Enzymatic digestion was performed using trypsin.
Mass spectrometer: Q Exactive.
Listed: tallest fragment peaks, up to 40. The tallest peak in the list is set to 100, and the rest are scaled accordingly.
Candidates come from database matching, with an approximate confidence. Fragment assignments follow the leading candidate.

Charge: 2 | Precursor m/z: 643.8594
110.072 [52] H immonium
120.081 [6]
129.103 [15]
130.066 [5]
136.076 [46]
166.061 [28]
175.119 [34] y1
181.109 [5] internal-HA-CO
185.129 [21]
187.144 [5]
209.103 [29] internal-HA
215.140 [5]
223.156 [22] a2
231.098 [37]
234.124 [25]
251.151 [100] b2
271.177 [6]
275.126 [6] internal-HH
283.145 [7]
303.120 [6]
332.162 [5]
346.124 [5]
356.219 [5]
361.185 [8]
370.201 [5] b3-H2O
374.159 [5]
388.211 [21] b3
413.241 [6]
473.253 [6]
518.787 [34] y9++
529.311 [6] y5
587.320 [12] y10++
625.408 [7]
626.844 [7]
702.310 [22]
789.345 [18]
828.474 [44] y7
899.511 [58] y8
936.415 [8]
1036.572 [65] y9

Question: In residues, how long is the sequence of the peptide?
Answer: A total of 11 residues.

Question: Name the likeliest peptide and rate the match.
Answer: LHHAWLISGPR, 99%

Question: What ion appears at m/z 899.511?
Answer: m/z 899.511 = y8; the last 8 residues (AWLISGPR), charge 1+.

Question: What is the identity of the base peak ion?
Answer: m/z 251.151 is identified as b2, representing the first 2 residues (LH), charge 1+.